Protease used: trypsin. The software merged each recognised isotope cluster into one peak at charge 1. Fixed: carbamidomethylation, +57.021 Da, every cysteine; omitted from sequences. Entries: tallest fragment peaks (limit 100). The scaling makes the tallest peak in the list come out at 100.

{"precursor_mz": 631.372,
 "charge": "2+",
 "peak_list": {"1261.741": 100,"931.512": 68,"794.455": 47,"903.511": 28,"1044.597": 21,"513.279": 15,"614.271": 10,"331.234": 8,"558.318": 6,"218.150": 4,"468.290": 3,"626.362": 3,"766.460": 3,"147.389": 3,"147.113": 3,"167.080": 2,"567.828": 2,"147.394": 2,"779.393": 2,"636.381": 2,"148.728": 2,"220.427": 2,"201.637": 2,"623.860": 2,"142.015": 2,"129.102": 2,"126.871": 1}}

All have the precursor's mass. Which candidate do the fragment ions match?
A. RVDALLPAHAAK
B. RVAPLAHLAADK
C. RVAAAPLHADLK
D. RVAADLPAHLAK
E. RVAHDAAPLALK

Select D (RVAADLPAHLAK). How many b and y ions does each candidate match? 4 for A, 2 for B, 2 for C, 11 for D and 4 for E.

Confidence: near certain
Fragment matches:
1261.741: prec+
931.512: b9+
794.455: b8+
903.511: a9+
1044.597: b10+
513.279: b5+
331.234: y3+
558.318: b11++
218.150: y2+
468.290: y4+
626.362: b6+
766.460: a8+
147.113: y1+
636.381: y6+
129.102: y1-H2O+